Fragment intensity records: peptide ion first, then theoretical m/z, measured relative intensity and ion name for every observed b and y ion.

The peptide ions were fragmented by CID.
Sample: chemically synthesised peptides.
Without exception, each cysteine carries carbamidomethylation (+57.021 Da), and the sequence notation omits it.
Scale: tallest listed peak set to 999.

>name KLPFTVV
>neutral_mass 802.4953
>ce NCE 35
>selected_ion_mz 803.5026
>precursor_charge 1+
# m/z, Relative intensity, label
318.202, 30, y3
465.271, 10, y4
486.307, 70, b4
562.324, 999, y5
587.355, 90, b5
675.408, 210, y6
686.424, 589, b6

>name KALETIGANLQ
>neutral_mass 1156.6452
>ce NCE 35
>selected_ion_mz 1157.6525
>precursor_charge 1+
# m/z, Relative intensity, label
442.266, 20, b4
502.262, 20, y5
543.314, 30, b5
615.346, 40, y6
656.398, 230, b6
713.419, 50, b7
716.394, 60, y7
784.456, 270, b8
845.436, 30, y8
898.499, 260, b9
958.520, 50, y9
1011.583, 999, b10
1029.557, 50, y10

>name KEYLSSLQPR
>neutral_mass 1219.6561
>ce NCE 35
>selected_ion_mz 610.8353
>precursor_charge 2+
# m/z, Relative intensity, label
175.119, 10, y1
258.145, 100, b2
272.172, 150, y2
311.166, 10, b5^2
354.682, 20, b6^2
400.230, 100, y3
411.224, 20, b7^2
421.208, 70, b3
475.253, 20, b8^2
482.267, 60, y8^2
513.314, 220, y4
523.779, 20, b9^2
534.292, 350, b4
546.788, 50, y9^2
600.346, 180, y5
621.324, 20, b5
687.378, 999, y6
708.356, 30, b6
800.462, 330, y7
821.440, 50, b7
949.499, 90, b8
963.526, 569, y8
1046.552, 20, b9
1092.568, 519, y9

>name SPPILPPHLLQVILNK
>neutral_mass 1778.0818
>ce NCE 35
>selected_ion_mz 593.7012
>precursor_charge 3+
# m/z, Relative intensity, label
185.092, 30, b2
395.229, 20, b4
420.242, 10, b8^2
508.313, 70, b5
636.395, 270, y11^2
692.937, 60, y12^2
714.451, 10, y6
749.479, 40, y13^2
798.006, 999, y14^2
827.535, 10, y7
1271.783, 20, y11

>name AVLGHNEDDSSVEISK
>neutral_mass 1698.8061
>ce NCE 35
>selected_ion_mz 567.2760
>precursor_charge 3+
# m/z, Relative intensity, label
171.113, 30, b2
234.145, 10, y2
347.229, 20, y3
361.185, 10, b7^2
375.206, 20, y7^2
418.698, 20, b8^2
476.271, 160, y4
519.728, 80, b10^2
554.754, 60, y10^2
575.340, 70, y5
612.778, 20, b12^2
662.372, 90, y6
677.299, 30, b13^2
680.305, 20, y12^2
708.815, 140, y13^2
733.842, 30, b14^2
749.404, 50, y7
765.358, 999, y14^2
777.358, 20, b15^2
836.390, 10, b8
864.431, 20, y8
951.417, 20, b9

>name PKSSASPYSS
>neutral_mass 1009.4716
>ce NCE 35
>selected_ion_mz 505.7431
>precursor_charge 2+
# m/z, Relative intensity, label
193.082, 80, y2
313.187, 10, b3
328.174, 30, b7^2
356.145, 10, y3
409.706, 80, b8^2
453.198, 999, y4
471.256, 40, b5
540.230, 30, y5
558.288, 350, b6
655.341, 20, b7
818.404, 280, b8
905.436, 20, b9

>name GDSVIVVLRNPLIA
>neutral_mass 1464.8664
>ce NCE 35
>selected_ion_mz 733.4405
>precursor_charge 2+
# m/z, Relative intensity, label
413.276, 60, y4
472.240, 10, b5
527.319, 80, y5
571.309, 20, b6
575.833, 60, b11^2
603.900, 20, y11^2
632.375, 360, b12^2
647.416, 20, y12^2
670.377, 60, b7
683.420, 110, y6
688.917, 999, b13^2
704.930, 100, y13^2
783.461, 50, b8
796.504, 50, y7
895.572, 40, y8
939.562, 160, b9
994.641, 40, y9
1053.605, 130, b10
1107.725, 20, y10
1263.742, 60, b12

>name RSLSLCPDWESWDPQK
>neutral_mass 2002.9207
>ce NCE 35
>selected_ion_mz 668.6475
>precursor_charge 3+
# m/z, Relative intensity, label
244.140, 23, b2
275.171, 11, y2
279.174, 34, b5^2
337.169, 45, y5^2
357.224, 45, b3
359.189, 136, b6^2
372.224, 443, y3
380.685, 57, y6^2
407.716, 23, b7^2
444.257, 79, b4
445.206, 34, y7^2
465.229, 68, b8^2
487.251, 670, y4
538.246, 238, y8^2
557.341, 386, b5
558.269, 715, b9^2
595.759, 79, y9^2
622.790, 693, b10^2
644.286, 988, y10^2
673.330, 114, y5
717.371, 829, b6
724.301, 170, y11^2
759.346, 534, b12^2
760.362, 942, y6
780.843, 91, y12^2
814.424, 57, b7
816.859, 999, b13^2
824.359, 45, y13^2
865.386, 68, b14^2
880.901, 216, y14^2
889.405, 443, y7
924.417, 23, y15^2
929.451, 931, b8
1075.484, 114, y8
1115.530, 91, b9
1190.511, 45, y9
1244.573, 11, b10
1287.564, 159, y10
1331.605, 11, b11

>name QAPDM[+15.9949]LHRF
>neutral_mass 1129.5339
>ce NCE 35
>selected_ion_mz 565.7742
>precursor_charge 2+
# m/z, Relative intensity, label
322.187, 285, y2
360.187, 143, y5^2
459.246, 143, y3
466.226, 999, y7^2
483.235, 428, b8^2
559.218, 285, b5
931.445, 428, y7